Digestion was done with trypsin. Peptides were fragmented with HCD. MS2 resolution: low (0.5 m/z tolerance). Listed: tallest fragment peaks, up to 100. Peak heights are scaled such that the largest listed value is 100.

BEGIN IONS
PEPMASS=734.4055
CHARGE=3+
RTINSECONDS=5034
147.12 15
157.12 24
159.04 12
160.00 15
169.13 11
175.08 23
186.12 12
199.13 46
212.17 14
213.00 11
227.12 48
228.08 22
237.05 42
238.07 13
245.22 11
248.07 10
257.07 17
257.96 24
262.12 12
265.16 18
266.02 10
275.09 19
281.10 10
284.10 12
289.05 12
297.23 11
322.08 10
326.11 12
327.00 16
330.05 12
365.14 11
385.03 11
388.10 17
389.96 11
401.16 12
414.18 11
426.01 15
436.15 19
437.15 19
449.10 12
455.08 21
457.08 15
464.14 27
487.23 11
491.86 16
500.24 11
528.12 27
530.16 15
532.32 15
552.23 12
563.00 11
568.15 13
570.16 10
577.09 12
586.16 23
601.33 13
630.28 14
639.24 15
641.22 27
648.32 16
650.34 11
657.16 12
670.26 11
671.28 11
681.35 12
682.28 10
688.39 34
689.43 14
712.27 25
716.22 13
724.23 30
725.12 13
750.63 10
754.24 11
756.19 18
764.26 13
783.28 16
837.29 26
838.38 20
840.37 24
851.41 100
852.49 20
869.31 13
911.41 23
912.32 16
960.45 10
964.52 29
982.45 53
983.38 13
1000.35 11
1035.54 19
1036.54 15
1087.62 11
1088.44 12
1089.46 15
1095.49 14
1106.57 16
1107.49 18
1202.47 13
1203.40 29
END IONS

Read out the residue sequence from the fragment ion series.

The precursor sits at m/z 734.4055 with charge 3+, so the neutral mass is 2200.195 Da.

y ladder as read from the C-terminus, with water plus a proton (19.018) as the base:
y1 147.12: +128.10 = K/Q
y2 275.09: +127.97 = K/Q
y4 487.23: +212.14 = possibly D + P, or L/I + V
y5 601.33: +114.10 = N
y6 688.39: +87.06 = S
y7 851.41: +163.02 = Y
y8 964.52: +113.11 = L/I
y9 1035.54: +71.02 = A
y10 1106.57: +71.03 = A
Delta mass, final y ion to intact peptide (MH+): 1094.63 = a gap of unknown composition

The b series goes from the N-terminus, and its starting value is a proton (1.007):
b2 227.12: +226.11 = possibly E + P, or L/I + L/I
b3 326.11: +98.99 = V
b5 552.23: +226.12 = possibly E + P, or L/I + L/I
b7 783.28: +231.05 = possibly A + C(+57.02)
b8 840.37: +57.09 = G
b9 911.41: +71.04 = A
b10 982.45: +71.04 = A
b11 1095.49: +113.04 = L/I

What the steps support is [226.11 Da]V[226.12 Da][231.05 Da]GAALAALYSN[212.14 Da](K/Q)(K/Q); they leave the rest open. Leu and Ile weigh the same, so both are written L.

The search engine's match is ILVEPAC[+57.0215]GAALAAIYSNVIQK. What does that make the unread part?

226.11 Da is IL, whose residues add up to 226.168.
226.12 Da is EP, whose residues add up to 226.095.
231.05 Da is AC[+57.0215], whose residues add up to 231.068.
212.14 Da is VI, whose residues add up to 212.152.
The peptide's calculated mass is 2200.193 Da.

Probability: 0.99
Peaks accounted for: y1 147.12, a2 199.13, b2 227.12, y2-H2O 257.07, y2 275.09, b3 326.11, y4 487.23, b10^2 491.86, b5 552.23, y5 601.33, y6-NH3 671.28, y13^2 681.35, y6 688.39, y6 isotope 689.43, b7 783.28, b8 840.37, y7 851.41, y7 isotope 852.49, b9 911.41, b9 isotope 912.32, y8 964.52, b10 982.45, b10 isotope 983.38, y9 1035.54, y9 isotope 1036.54, b11 1095.49, y10 1106.57